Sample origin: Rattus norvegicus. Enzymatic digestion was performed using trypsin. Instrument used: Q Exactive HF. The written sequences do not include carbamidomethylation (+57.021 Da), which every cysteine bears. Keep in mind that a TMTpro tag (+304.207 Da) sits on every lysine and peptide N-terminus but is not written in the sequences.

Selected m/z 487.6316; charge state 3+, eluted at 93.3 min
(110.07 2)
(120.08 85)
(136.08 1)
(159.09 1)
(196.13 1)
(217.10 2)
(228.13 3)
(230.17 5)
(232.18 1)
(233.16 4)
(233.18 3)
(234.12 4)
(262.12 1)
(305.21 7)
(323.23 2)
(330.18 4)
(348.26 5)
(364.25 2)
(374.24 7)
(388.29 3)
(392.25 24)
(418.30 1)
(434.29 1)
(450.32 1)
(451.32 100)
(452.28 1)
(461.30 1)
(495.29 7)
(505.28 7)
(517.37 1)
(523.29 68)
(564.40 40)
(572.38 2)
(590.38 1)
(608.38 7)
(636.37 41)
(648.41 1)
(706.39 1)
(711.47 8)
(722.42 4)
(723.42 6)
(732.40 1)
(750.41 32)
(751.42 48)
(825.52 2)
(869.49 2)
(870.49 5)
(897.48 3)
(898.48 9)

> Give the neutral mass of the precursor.
With 1.00728 as the proton mass, (m/z − 1.00728) × 3 = 1459.873 Da.

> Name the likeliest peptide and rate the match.
1. SMLNFLK: confident

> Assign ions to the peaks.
[(120.08, "F immonium"), (228.13, "internal LN"), (234.12, "internal NF-CO"), (262.12, "internal NF"), (305.21, "whole tag"), (364.25, "a1"), (392.25, "b1"), (434.29, "y1-NH3"), (451.32, "y1"), (495.29, "a2"), (505.28, "b2-H2O"), (523.29, "b2"), (564.40, "y2"), (608.38, "a3"), (636.37, "b3"), (711.47, "y3"), (722.42, "a4"), (732.40, "b4-H2O"), (750.41, "b4"), (825.52, "y4"), (869.49, "a5"), (897.48, "b5")]

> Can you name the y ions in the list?
y1, y2, y3 and y4.

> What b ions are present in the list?
b1, b2, b3, b4 and b5.

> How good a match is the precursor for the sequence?
The error is +0.8 ppm, given a calculated m/z of 487.6312.